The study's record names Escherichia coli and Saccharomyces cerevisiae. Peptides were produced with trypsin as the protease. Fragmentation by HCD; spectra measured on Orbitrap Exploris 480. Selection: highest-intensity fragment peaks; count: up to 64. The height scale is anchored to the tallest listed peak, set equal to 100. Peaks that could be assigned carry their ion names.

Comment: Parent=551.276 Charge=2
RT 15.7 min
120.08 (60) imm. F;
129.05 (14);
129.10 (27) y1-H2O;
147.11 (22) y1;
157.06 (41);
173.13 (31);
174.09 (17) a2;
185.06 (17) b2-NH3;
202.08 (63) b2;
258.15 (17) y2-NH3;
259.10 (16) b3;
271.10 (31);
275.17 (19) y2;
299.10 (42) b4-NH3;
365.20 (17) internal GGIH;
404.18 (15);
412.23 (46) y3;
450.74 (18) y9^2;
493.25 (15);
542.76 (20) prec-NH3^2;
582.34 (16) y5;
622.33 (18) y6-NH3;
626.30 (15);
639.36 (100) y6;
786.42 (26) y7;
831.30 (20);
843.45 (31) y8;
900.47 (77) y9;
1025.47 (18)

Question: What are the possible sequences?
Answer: SNGGFGGIHQK (confidence 0.99)

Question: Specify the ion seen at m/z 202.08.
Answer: At m/z 202.08 the ion is b2, which denotes the first 2 residues (SN), charge 1+.

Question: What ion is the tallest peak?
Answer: The peak at m/z 639.36 is the ion y6, which here means the last 6 residues (GGIHQK), charge 1+.

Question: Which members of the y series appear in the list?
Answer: y1, y2, y3, y5, y6, y7, y8 and y9.